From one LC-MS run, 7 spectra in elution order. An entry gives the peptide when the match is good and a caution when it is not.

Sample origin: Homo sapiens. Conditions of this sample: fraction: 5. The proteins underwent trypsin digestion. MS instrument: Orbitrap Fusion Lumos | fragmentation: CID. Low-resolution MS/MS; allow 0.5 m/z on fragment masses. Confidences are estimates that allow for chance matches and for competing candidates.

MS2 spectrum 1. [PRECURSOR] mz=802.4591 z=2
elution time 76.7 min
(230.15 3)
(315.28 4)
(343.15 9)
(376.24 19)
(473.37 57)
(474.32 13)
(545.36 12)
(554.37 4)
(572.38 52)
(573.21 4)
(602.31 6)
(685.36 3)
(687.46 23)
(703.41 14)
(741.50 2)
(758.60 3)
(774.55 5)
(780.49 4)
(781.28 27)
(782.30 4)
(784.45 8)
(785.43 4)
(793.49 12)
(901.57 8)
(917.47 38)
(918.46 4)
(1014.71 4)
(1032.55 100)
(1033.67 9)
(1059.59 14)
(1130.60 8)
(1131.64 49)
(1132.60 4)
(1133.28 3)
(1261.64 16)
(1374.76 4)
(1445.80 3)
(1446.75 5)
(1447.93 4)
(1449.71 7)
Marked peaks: 376.24 y1+ +K[TMT6plex] | 473.37 y2+ +P | 572.38 y3+ +V | 687.46 y4+ +D | 901.57 y6+ +VD | 1059.59 y8+ +GT | 1130.60 y9+ +A | 1261.64 y10+ +M | 343.15 b1+ +[TMT6plex]-I | 474.32 b2+ +M | 545.36 b3+ +A | 602.31 b4+ +G | 703.41 b5+ +T | 917.47 b7+ +VD | 1032.55 b8+ +D | 1131.64 b9+ +V | 554.37 y3-H2O+ | 685.36 b5-H2O+ | 315.28 a1+ | 774.55 a6+ | 784.45 b6-H2O+ or y5-H2O+ | 793.49 precursor-H2O++ | 573.21 y3+ isotope | 918.46 b7+ isotope | 1033.67 b8+ isotope | 1132.60 b9+ isotope
Call: [TMT6plex]-IMAGTVDDVPK[TMT6plex], probability 99%

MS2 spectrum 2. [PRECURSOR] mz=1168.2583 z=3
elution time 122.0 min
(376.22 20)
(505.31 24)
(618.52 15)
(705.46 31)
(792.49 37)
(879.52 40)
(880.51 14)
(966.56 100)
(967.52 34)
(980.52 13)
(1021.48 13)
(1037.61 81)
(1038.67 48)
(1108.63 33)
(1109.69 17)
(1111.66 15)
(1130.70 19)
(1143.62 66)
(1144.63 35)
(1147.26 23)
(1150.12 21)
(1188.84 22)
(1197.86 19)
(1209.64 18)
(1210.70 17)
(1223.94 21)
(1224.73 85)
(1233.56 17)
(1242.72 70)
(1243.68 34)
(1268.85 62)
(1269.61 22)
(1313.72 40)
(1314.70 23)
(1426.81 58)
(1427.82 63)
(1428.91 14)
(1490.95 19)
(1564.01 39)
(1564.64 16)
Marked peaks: 376.22 y1+ +K[TMT6plex] | 505.31 y2+ +E | 618.52 y3+ +L | 705.46 y4+ +S | 792.49 y5+ +S | 879.52 y6+ +S | 966.56 y7+ +S | 1037.61 y8+ +A | 1108.63 y9+ +A | 1209.64 y10+ +T | 1197.86 b16++ | 1233.56 b17++ +A | 1268.85 b18++ +A | 1224.73 b17-H2O++ | 1490.95 b23-H2O++ | 1564.01 b24++ or y24-H2O++ | 880.51 y6+ isotope | 967.52 y7+ isotope | 1038.67 y8+ isotope | 1109.69 y9+ isotope
Call: [TMT6plex]-EK[TMT6plex]LC[Carbamidomethyl]YVALDFENEMATAASSSSLEK[TMT6plex] with a sodium ion in place of a proton (+21.982 Da); the site is not settled, probability 40%

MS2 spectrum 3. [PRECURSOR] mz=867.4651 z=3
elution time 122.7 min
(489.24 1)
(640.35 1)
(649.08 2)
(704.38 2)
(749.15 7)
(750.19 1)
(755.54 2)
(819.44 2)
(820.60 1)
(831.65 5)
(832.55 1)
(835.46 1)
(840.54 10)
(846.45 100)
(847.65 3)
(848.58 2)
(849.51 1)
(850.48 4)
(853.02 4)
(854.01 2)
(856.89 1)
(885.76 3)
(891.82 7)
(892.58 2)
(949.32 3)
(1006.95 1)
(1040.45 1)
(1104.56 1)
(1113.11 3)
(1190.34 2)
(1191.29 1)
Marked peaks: 831.65 y6+ | 749.15 y12++ | 891.82 y15++ +IGD | 704.38 b4+ | 885.76 b14++ | 832.55 y6+ isotope
Call: [TMT6plex]-M[Oxidation]LVDDIGDVTITNDGATILK[TMT6plex] plus a sodium ion in place of a proton (+21.982 Da), site not determined, probability 40%

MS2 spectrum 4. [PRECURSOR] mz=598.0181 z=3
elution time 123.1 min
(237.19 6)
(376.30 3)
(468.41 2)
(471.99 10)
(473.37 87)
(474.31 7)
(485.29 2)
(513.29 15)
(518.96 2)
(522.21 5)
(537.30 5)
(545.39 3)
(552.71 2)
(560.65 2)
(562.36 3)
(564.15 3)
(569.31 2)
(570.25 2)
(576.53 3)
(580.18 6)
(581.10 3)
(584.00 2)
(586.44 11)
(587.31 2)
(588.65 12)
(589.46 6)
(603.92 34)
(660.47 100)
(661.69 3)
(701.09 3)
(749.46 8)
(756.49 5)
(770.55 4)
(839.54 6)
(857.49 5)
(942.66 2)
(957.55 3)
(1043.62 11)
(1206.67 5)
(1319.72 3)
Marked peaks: 376.30 y1+ +K[TMT6plex] | 473.37 y2+ +P | 237.19 y2++ | 586.44 y3+ +L | 749.46 y4+ +Y | 468.41 y5++ +W | 770.55 b5+ | 857.49 b6+ +S | 1043.62 b7+ +W | 1206.67 b8+ +Y | 603.92 b8++ | 1319.72 b9+ +L | 660.47 b9++ | 839.54 b6-H2O+ | 513.29 b7-H2O++ | 474.31 y2+ isotope | 587.31 y3+ isotope
Call: [TMT6plex]-QLLDASWYLPK[TMT6plex], probability 99%

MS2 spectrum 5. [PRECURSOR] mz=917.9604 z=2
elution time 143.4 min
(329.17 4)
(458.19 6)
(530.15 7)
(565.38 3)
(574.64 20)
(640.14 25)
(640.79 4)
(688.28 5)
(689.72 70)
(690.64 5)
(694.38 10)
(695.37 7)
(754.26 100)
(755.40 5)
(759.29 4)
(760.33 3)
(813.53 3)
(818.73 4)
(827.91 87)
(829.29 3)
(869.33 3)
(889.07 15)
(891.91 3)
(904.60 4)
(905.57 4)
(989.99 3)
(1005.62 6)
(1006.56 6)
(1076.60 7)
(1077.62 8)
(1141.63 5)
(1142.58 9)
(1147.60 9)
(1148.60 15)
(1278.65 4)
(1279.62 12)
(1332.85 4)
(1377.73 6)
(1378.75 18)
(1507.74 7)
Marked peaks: 329.17 y2+ +FY | 458.19 y3+ +E | 688.28 y5+ +MV | 759.29 y6+ +A | 1141.63 y10+ | 565.38 b3+ +[TMT6plex]-TYA | 694.38 b4+ +E | 904.60 b6+ +PL | 1005.62 b7+ +T | 1076.60 b8+ +A | 1147.60 b9+ +A | 1278.65 b10+ +M | 1377.73 b11+ +V
Call: [TMT6plex]-TYAEPLTAAMVEFY, probability 90%

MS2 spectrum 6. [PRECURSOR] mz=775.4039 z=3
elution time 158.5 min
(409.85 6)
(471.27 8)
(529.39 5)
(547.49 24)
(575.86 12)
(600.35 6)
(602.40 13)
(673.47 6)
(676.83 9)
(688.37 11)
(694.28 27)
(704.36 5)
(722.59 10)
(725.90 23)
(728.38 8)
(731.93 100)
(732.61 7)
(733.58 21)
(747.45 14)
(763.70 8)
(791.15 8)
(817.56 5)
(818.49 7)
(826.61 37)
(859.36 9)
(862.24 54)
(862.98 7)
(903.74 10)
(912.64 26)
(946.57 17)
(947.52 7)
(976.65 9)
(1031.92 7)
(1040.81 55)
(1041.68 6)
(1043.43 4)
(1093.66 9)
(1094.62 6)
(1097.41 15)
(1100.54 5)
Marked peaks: 602.40 y5+ | 673.47 y6+ +A | 859.36 y8+ +DA | 529.39 b3+ +[TMT6plex]-EVA | 600.35 b4+ +A | 747.45 b5+ +F | 818.49 b6+ +A | 946.57 b7+ +Q | 1093.66 b8+ +F | 547.49 b8++ | 575.86 b9++ +G | 676.83 b11++ +SD | 733.58 b12++ +L | 791.15 b13++ +D | 826.61 b14++ +A | 862.24 b15++ +A | 912.64 b16++ +T | 976.65 b17++ +Q | 1040.81 b18++ +Q | 1097.41 b19++ +L | 817.56 b14-H2O++ | 903.74 b16-H2O++ | 947.52 b7+ isotope | 1094.62 b8+ isotope
Call: [TMT6plex]-EVAAFAQFGSDLDAATQQLL, probability 90%

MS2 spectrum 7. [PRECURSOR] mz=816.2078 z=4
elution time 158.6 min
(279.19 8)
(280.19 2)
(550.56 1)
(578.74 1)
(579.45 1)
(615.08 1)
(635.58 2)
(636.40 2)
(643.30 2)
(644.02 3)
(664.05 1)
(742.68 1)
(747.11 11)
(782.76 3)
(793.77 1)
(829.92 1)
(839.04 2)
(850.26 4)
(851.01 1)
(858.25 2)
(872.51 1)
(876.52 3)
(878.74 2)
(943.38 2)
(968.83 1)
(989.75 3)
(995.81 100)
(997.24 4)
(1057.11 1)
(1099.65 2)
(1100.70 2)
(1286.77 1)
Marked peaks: 279.19 y2+ +PY | 782.76 y12++ | 839.04 y13++ +L | 997.24 y17++ | 1099.65 b8+ | 635.58 b10++ +GI | 850.26 b15++ | 878.74 b16++ +G | 1100.70 b8+ isotope
Call: [TMT6plex]-TITDVINIGIGGSDLGPLM[Oxidation]VTEALK[TMT6plex]PY, probability 90%